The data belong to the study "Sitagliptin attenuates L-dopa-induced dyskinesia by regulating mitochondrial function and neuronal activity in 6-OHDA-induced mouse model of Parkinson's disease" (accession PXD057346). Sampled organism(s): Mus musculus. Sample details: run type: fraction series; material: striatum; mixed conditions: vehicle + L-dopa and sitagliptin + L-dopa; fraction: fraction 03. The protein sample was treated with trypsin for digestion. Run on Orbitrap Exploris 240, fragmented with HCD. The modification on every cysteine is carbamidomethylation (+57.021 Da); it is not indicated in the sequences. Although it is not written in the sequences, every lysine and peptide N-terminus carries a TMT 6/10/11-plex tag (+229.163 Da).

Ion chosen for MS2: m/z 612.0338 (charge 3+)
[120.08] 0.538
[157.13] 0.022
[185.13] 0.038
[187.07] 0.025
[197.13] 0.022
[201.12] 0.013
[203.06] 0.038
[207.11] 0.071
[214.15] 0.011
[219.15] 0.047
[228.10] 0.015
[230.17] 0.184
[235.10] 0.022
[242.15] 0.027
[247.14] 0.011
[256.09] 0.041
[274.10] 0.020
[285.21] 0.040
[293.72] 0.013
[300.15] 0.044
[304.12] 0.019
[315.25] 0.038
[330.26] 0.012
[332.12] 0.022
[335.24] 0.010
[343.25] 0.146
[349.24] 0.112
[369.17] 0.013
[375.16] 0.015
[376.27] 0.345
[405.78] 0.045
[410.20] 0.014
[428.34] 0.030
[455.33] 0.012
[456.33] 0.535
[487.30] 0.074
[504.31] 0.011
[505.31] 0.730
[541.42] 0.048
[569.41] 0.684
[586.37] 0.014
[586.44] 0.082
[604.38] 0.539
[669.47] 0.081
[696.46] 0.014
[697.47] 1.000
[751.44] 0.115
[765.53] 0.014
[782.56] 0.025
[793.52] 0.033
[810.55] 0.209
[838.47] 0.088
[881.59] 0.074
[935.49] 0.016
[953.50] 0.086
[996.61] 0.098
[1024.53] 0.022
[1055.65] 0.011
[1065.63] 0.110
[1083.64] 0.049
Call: LLIQLADSFVEK, probability 99%
Mods: only the fixed ones
Elemental formula: C80[13C]8H146N16[15N]2O23
Theoretical neutral mass: 1833.1017 Da
Intensity explained: 93%
Protein: Kalirin (Kalrn, A2CG49)
Organism: Mus musculus
Residues the ladder does not order: none
Assigned peaks: 697.47 is b4, 505.31 is y2, 569.41 is b3, 604.38 is y3, 120.08 is immonium F, 456.33 is b2, 376.27 is y1, 810.55 is b5, 230.17 is intact tag, 343.25 is b1, 751.44 is y4, 1065.63 is b8-H2O, 996.61 is b7, 838.47 is y5, 953.50 is y6, 669.47 is a4, 881.59 is b6, 487.30 is y2-H2O, 207.11 is internal SF-CO, 1083.64 is b8, 541.42 is a3, 219.15 is internal FV-CO, 300.15 is internal LAD, 256.09 is internal ADS-H2O, 185.13 is internal LA, 315.25 is a1, 203.06 is internal DS, 793.52 is b5-NH3, 428.34 is a2, 242.15 is internal IQ, 782.56 is a5, 187.07 is internal AD, 157.13 is internal LA-CO, 235.10 is internal SF, 1024.53 is y7, 274.10 is internal ADS, 935.49 is y6-H2O, 586.37 is y3-H2O, 214.15 is internal IQ-CO, 1055.65 is a8, 247.14 is internal FV